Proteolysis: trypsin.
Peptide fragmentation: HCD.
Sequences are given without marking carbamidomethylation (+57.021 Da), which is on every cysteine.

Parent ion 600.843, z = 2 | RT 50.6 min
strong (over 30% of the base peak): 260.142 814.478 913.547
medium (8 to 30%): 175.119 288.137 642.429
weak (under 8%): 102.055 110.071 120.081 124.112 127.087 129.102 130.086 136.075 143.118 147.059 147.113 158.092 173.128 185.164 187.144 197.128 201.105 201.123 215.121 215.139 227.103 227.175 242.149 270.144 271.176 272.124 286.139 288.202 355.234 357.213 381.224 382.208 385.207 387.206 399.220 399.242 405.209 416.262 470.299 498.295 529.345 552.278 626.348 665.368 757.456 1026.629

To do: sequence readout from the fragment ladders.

With m/z 600.843 and charge 2+, the precursor has a neutral mass of 1199.671 Da.

We read the y series from the C-terminus, starting from water plus a proton (19.018):
y1 175.119: +156.101 = R
y2 288.202: +113.083 = L/I
y3 416.262: +128.060 = Q
y4 529.345: +113.083 = L/I
y5 642.429: +113.084 = L/I
y6 757.456: +115.027 = D
y7 814.478: +57.022 = G
y8 913.547: +99.069 = V
y9 1026.629: +113.082 = L/I
MH+ minus the last y ion: 174.05 = a gap consistent with S + S

b series, read from the N-terminus, beginning at a proton (1.007):
b2 288.137: +287.130 = a gap consistent with M + R, or T + W
b3 387.206: +99.069 = V

These singly charged ions give only part of the sequence: {174.05}LVGDLLQLR. L = Leu or Ile.

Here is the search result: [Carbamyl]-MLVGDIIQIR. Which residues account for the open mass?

[Carbamyl]-M weighs 174.046, for the gap of 174.05.
The peptide's calculated mass is 1199.670 Da.

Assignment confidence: 99%
Assignments:
175.12 y1 +R
288.20 y2 +I
416.26 y3 +Q
529.35 y4 +I
642.43 y5 +I
757.46 y6 +D
814.48 y7 +G
913.55 y8 +V
1026.63 y9 +L
288.14 b2 +[Carbamyl]-ML
387.21 b3 +V
158.09 y1-NH3
271.18 y2-NH3
147.06 a1
260.14 a2
227.18 internal II
242.15 internal IQ
272.12 internal VGD
286.14 internal GDI
355.23 internal IIQ
385.21 internal LVGD